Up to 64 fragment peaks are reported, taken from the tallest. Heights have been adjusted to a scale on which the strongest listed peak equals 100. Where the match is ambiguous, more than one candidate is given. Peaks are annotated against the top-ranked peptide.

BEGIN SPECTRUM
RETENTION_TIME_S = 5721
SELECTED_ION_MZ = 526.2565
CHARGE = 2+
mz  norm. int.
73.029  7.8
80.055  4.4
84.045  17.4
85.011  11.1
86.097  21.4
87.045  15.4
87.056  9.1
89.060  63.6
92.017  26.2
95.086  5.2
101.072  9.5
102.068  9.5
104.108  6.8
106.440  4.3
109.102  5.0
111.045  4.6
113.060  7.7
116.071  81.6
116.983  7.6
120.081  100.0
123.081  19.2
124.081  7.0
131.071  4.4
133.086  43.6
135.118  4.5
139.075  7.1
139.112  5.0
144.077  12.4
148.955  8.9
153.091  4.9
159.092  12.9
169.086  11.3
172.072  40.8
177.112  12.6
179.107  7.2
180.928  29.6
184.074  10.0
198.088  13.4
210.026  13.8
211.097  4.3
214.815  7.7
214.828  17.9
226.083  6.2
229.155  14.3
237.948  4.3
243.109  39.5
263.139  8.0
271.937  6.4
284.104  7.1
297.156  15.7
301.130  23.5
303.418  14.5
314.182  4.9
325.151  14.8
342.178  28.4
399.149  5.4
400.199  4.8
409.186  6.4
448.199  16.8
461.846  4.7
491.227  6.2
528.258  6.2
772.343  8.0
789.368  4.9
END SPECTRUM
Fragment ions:
mz,ion
116.071,y1 +P
263.139,y2 +F
172.072,b1 +[+43.0058]-Q
243.109,b2 +A
342.178,b3 +V
528.258,b4 +W
789.368,b6 +NF
226.083,b2-NH3
325.151,b3-NH3
772.343,b6-NH3
144.077,a1
314.182,a3
400.199,int VWN
409.186,int NFF
448.199,int WNF
84.045,imm. Q-NH3
87.056,imm. N
101.072,imm. Q
120.081,imm. F
159.092,imm. W
Best match: [+43.0058]-QAVWNFFP, probability 90%
Modifications: carbamylation on the N-terminus
Share of listed intensity explained: 45%
Bonds covered: 6 of 7
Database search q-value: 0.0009
Precursor neutral mass: 1050.498 Da
Stretches of unproven order: N5-F6

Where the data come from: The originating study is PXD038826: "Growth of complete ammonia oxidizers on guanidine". Sample source (organism): Candidatus Nitrospira inopinata. Proteomics of the comammox bacterium Nitrospira inopinata grown on guanidine or ammonium as sole substrate. The design compares protein expression between the two substrate treatments, with replicate cultures. Protease: trypsin. Spectra from Q Exactive HF, fragmentation method HCD.